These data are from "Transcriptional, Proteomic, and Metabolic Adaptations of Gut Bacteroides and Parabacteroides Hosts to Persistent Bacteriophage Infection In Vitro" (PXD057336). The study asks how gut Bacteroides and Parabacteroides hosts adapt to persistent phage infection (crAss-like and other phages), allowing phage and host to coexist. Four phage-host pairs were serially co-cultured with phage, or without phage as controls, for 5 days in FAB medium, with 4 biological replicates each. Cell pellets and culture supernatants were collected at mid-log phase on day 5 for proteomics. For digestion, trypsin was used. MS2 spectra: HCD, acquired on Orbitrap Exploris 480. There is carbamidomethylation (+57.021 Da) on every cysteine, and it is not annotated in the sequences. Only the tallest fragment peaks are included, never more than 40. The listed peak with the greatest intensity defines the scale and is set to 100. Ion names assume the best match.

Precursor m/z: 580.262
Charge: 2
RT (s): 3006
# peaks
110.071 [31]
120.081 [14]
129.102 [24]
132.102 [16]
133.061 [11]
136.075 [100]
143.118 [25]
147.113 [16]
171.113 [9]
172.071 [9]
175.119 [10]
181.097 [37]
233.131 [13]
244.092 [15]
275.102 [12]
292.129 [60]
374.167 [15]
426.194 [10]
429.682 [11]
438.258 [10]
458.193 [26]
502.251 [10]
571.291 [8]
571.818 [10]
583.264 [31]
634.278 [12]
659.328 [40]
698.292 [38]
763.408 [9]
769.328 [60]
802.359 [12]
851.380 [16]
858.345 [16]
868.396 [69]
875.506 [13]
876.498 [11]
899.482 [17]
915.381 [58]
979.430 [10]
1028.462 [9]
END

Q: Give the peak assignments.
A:
y1: 175.119
y5: 583.264
y6: 698.292
y7: 769.328
y8: 868.396
b2: 292.129
b6: 634.278
y9-NH3: 979.430
b2-NH3: 275.102
b3-NH3: 374.167
VA-CO internal: 143.118
VA internal: 171.113
AN(deam)G internal: 244.092
Y immonium: 136.075

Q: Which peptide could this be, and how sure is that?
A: YQVAN(deam)GYMGR
ID confidence: secure, 99%

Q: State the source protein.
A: fructose-bisphosphate aldolase (BT_1659, Q8A766, Bacteroides thetaiotaomicron), residues 274 to 283 (not unique: other genes encoding it, 17).

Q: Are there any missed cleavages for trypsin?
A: Zero.

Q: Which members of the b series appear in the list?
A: b2 and b6.